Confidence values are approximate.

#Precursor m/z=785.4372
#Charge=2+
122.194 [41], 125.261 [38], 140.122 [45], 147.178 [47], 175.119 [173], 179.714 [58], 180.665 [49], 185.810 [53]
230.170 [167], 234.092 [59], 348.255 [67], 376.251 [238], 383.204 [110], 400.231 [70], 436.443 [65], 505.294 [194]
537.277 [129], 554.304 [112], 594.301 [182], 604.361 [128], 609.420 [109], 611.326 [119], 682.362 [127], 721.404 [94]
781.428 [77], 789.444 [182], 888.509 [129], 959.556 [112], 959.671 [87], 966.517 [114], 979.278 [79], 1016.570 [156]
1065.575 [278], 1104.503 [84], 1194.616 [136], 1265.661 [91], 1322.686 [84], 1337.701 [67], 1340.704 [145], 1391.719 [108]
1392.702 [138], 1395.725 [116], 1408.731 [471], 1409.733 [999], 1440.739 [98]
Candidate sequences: {"(tmtpro)-AEVGQVAGPGPQR": 0.99}
Molecular formula: C61[13C]7H113N19[15N]2O21 | Monoisotopic mass: 1568.8595 Da | Precursor error: +0.2 ppm | Backbone bonds with an ion: 9 of 12 | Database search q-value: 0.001 | Protein match: Cullin-associated NEDD8-dissociated protein 2 (Cand2, Q6ZQ73) | Residues: 847-859 | Species: Mus musculus | Neutral mass: 1568.860 Da | Stretches of unproven order: G4-Q5, P9-G10, P11-Q12
What each peak is: y1 at 175.119, a1 at 348.255, b1 at 376.251, y3-NH3 at 383.204, y3 at 400.231, b2 at 505.294, y5-NH3 at 537.277, y5 at 554.304, y6-NH3 at 594.301, b3 at 604.361, y6 at 611.326, y7 at 682.362, y8 at 781.428, b5 at 789.444, b6 at 888.509, b7 at 959.556, y10 at 966.517, b8 at 1016.570, y11 at 1065.575, y12 at 1194.616

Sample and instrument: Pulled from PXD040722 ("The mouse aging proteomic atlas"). The sample material stems from Mus musculus. Conditions of this sample: strain: C57BL/6J; genotype: wild type; mixed in run: ages 6, 15, 24 and 30 months. The protease used was trypsin. Analysis was carried out on Orbitrap Fusion Lumos.